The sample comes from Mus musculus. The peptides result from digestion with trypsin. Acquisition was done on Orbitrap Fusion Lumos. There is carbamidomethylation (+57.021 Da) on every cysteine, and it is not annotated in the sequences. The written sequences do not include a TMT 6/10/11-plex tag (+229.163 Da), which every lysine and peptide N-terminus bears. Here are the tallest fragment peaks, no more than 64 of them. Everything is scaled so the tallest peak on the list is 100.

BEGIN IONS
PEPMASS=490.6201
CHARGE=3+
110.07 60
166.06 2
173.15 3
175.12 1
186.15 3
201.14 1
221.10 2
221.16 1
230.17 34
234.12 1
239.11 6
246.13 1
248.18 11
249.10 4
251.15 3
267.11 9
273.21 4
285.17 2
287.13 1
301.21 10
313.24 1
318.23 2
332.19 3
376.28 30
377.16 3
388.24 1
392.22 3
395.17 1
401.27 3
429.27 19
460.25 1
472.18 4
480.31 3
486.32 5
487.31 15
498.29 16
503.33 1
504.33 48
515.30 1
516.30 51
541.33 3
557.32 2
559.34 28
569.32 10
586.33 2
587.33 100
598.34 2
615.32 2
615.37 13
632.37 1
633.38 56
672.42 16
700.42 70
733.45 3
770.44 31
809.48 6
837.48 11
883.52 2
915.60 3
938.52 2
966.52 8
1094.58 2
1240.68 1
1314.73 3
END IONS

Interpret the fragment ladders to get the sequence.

The 3+ precursor at m/z 490.6201 corresponds to a neutral mass of 1468.838 Da.

The y-ion series, read from the C-terminus, with a start of 19.018 (water plus a proton):
y1 376.28: +357.26 = K(+229.16)
y2 504.33: +128.05 = Q
y3 633.38: +129.05 = E
y4 770.44: +137.06 = H
y5 883.52: +113.08 = L/I
Whole peptide (MH+) minus the last y ion: 586.33 = a gap, left open

b series (read from the N-terminus; start 1.007, a proton):
b1 301.21: +300.20 = A with the terminal +229.16
b2 429.27: +128.06 = Q
b3 516.30: +87.03 = S
b4 587.33: +71.03 = A
b5 700.42: +113.09 = L/I
b6 837.48: +137.06 = H
b7 966.52: +129.04 = E
b8 1094.58: +128.06 = Q
Mass difference, last b ion to MH+ minus H2O: 357.26 = K(+229.16)

Sequence matched: AQSALHEQK (theoretical mass 1468.840 Da). Telling L from I takes more than these masses.

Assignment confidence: high, 99%
Matched peaks:
- y1, 376.28
- y2, 504.33
- y3, 633.38
- y4, 770.44
- y5, 883.52
- b1, 301.21
- b2, 429.27
- b3, 516.30
- b4, 587.33
- b5, 700.42
- b6, 837.48
- b7, 966.52
- b8, 1094.58
- y2-H2O, 486.32
- y2-NH3, 487.31
- y3-H2O, 615.37
- b3-H2O, 498.29
- b4-H2O, 569.32
- a1, 273.21
- a2, 401.27
- a4, 559.34
- a5, 672.42
- a6, 809.48
- a7, 938.52
- internal HE-CO, 239.11
- internal HE-H2O, 249.10
- internal LH, 251.15
- internal HE, 267.11
- internal QSA, 287.13
- internal HEQ-H2O, 377.16
- internal HEQ, 395.17
- immonium H, 110.07
- cleaved tag, 230.17